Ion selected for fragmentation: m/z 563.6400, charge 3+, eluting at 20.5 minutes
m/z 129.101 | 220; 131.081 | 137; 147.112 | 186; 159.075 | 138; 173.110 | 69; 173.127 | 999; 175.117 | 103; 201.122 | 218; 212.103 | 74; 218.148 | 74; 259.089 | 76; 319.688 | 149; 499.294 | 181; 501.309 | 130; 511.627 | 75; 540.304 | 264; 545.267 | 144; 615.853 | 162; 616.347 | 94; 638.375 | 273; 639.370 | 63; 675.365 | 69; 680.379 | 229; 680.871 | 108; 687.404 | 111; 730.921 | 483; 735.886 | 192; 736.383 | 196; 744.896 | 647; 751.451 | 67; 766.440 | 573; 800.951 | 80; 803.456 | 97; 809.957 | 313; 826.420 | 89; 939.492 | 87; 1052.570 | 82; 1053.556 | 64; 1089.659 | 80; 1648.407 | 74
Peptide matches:
- SLEEADIKKENLTAK (99%)
Formula: C72H125N19O27
Precursor mass error: -0.6 ppm
Species: Caenorhabditis elegans
Neutral mass: 1687.898 Da
What each peak is:
m/z 129.101 | 220 (y(1)-18); 131.081 | 137 (?); 147.112 | 186 (y(1)); 159.075 | 138 (?); 173.110 | 69 (?); 173.127 | 999 (a(2)); 175.117 | 103 (?); 201.122 | 218 (b(2)); 212.103 | 74 (?); 218.148 | 74 (y(2)); 259.089 | 76 (int. EE); 319.688 | 149 (?); 499.294 | 181 (?); 501.309 | 130 (?); 511.627 | 75 (?); 540.304 | 264 (?); 545.267 | 144 (?); 615.853 | 162 (y(11)^2+); 616.347 | 94 (?); 638.375 | 273 (?); 639.370 | 63 (?); 675.365 | 69 (y(6)); 680.379 | 229 (y(12)^2+); 680.871 | 108 (?); 687.404 | 111 (?); 730.921 | 483 (?); 735.886 | 192 (y(13)-18^2+); 736.383 | 196 (b(13)^2+); 744.896 | 647 (y(13)^2+); 751.451 | 67 (?); 766.440 | 573 (?); 800.951 | 80 (?); 803.456 | 97 (y(7)); 809.957 | 313 (?); 826.420 | 89 (?); 939.492 | 87 (?); 1052.570 | 82 (?); 1053.556 | 64 (?); 1089.659 | 80 (?); 1648.407 | 74 (?)

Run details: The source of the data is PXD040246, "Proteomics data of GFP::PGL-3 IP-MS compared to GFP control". Sample species: Caenorhabditis elegans. Recorded for this sample: material: embryos; treatment: heat stress (26 °C); extract: GFP-Trap immunoprecipitation. The protein sample was treated with trypsin for digestion. The spectra come from Orbitrap Exploris 480, and fragmentation was by HCD.